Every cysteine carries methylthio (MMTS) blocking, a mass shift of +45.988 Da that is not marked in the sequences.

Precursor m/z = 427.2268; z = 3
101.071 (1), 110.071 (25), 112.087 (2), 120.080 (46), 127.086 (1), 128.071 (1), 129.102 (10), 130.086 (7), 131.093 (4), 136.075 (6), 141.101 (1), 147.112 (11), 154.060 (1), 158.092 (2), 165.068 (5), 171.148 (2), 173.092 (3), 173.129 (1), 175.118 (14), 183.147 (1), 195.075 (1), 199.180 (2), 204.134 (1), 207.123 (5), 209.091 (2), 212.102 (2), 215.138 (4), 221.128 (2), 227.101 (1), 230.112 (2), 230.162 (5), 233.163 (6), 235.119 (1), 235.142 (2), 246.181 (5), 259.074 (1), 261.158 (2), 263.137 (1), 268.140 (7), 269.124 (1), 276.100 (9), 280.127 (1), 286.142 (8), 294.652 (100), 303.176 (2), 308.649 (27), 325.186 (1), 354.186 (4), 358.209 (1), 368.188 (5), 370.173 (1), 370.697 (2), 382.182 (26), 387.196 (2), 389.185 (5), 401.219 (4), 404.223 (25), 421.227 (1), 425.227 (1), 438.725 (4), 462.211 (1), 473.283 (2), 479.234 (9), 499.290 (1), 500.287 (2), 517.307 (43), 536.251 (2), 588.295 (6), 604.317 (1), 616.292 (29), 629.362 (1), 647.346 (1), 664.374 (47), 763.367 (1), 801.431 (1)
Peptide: (pyro)-QRNPHFLTQR
Match probability: 99%
PTMs: cyclisation to pyroglutamate on the N-terminus
Calculated mass: 1278.6582 Da
Share of listed intensity explained: 61%
Protein: Transcriptional activator of sulfur metabolism MET4 (MET4, P32389)
Position in protein: 194-203
Organism: Saccharomyces cerevisiae
Observed mass: 1278.659 Da
Annotation:
| m/z | ion |
|---|---|
| 101.071 | immonium Q |
| 110.071 | immonium H |
| 112.087 | immonium R-NH3 |
| 120.080 | immonium F |
| 158.092 | y(1)-NH3 |
| 175.118 | y(1) |
| 207.123 | internal PH-CO |
| 212.102 | internal NP |
| 215.138 | internal LT |
| 230.112 | internal TQ |
| 233.163 | internal FL-CO |
| 235.119 | internal PH |
| 261.158 | internal FL |
| 268.140 | b(2) |
| 303.176 | y(2) |
| 308.649 | b(5)++ |
| 354.186 | a(3) |
| 382.182 | b(3) |
| 387.196 | y(3)-NH3 |
| 401.219 | y(6)++ |
| 404.223 | y(3) |
| 438.725 | b(7)++ |
| 462.211 | b(4)-NH3 |
| 479.234 | b(4) |
| 517.307 | y(4) |
| 588.295 | a(5) |
| 616.292 | b(5) |
| 647.346 | y(5)-NH3 |
| 664.374 | y(5) |
| 763.367 | b(6) |
| 801.431 | y(6) |

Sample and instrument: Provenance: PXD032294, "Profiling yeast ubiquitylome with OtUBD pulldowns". The sample comes from Saccharomyces cerevisiae. Yeast grown in YPD to mid-log phase and lysed by cryogrinding with NEM. Lysate was native or urea-denatured, then pulled down with OtUBD or control resin and eluted with glycine pH 2.5. Proteins were MMTS-alkylated, trypsin-digested and analysed by LC-MS/MS on a Q Exactive. The protein sample was treated with trypsin for digestion. Instrument | Q Exactive.